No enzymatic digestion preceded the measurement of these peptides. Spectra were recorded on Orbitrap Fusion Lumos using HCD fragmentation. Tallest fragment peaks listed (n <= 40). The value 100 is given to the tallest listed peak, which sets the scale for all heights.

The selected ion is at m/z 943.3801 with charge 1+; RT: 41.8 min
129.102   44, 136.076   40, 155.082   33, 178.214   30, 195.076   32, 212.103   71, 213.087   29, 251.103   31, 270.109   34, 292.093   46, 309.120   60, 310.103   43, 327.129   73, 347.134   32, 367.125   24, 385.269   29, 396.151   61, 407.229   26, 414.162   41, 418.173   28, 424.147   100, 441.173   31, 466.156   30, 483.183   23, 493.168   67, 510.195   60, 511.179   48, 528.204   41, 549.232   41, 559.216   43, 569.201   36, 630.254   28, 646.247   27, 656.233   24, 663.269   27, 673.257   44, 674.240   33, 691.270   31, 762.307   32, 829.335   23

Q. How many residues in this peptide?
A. The peptide has 9 residues.

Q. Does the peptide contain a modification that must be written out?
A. No modifications to list.

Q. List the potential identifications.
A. NPDGGSYAY
Confidence in the match: 0.99
Close rivals: none found

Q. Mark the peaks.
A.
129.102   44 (n/a), 136.076   40 (imm(Y)), 155.082   33 (n/a), 178.214   30 (n/a), 195.076   32 (n/a), 212.103   71 (b2), 213.087   29 (internal PD), 251.103   31 (internal SY), 270.109   34 (internal PDG), 292.093   46 (n/a), 309.120   60 (n/a), 310.103   43 (n/a), 327.129   73 (b3), 347.134   32 (n/a), 367.125   24 (b4-NH3), 385.269   29 (n/a), 396.151   61 (n/a), 407.229   26 (n/a), 414.162   41 (internal PDGGS), 418.173   28 (n/a), 424.147   100 (b5-NH3), 441.173   31 (b5), 466.156   30 (n/a), 483.183   23 (n/a), 493.168   67 (n/a), 510.195   60 (b6-H2O), 511.179   48 (b6-NH3), 528.204   41 (b6), 549.232   41 (n/a), 559.216   43 (n/a), 569.201   36 (n/a), 630.254   28 (n/a), 646.247   27 (n/a), 656.233   24 (n/a), 663.269   27 (a7), 673.257   44 (b7-H2O), 674.240   33 (b7-NH3), 691.270   31 (b7), 762.307   32 (b8), 829.335   23 (y8)

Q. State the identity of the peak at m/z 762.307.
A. m/z 762.307: b8, the first 8 residues (NPDGGSYA), charge 1+.

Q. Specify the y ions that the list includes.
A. y8.

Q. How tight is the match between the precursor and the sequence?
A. Error in ppm: +1.0 (calculated m/z 943.3792).

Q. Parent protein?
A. 2'-5'-oligoadenylate synthase-like protein (OASL, Q15646), residues 440 to 448.